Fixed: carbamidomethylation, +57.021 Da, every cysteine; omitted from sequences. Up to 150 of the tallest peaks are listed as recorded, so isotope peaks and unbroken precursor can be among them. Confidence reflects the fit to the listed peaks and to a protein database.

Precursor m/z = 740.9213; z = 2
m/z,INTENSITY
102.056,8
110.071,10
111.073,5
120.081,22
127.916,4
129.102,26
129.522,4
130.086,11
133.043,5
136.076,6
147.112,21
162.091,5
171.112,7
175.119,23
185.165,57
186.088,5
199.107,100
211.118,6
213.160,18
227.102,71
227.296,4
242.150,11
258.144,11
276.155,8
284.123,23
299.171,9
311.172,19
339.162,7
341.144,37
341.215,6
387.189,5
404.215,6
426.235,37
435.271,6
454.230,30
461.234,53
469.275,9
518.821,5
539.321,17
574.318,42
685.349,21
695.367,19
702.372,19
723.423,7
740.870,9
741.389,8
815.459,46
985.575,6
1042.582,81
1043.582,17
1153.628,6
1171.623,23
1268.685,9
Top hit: IVPEGGILQIGQEK
Estimated probability: 0.99
Mods: none | Formula: C66H113N17O21 | Intensity explained: 77% | Cleavages seen: 11 of 13 | Protein match: Pentraxin-related protein PTX3 (PTX3, P26022) | Protein's organism: Homo sapiens | Observed mass: 1479.828 Da | Residues the ladder does not order: I1-V2, G6-I7
Matched peaks: 199.107 PE-28 internal; 1042.582 y(10); 227.102 PE internal; 185.165 a(2); 461.234 y(4); 815.459 y(7); 574.318 y(5); 341.144 PEGG internal; 454.230 PEGGI internal; 129.102 y(1)-18; 1171.623 y(11); 284.123 PEG internal; 685.349 y(6)-17; 147.112 y(1); 702.372 y(6); 213.160 b(2); 1043.582 y(10) iso1; 242.150 LQ internal; 130.086 y(1)-17; 258.144 y(2)-18; 299.171 QIG internal; 1268.685 y(12); 276.155 y(2); 102.056 immonium E; 171.112 GI internal; 341.215 GGIL internal; 404.215 y(3); 1153.628 y(11)-18; 985.575 y(9); 387.189 y(3)-17; 186.088 GQ internal

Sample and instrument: Derived from Homo sapiens. Sample details: strain: normal human dermal fibroblasts; material: culture supernatant (secreted proteins); treatment: interleukin-1beta + dexamethasone; method: shotgun proteomics, Q Exactive. Spectra were acquired by HCD fragmentation.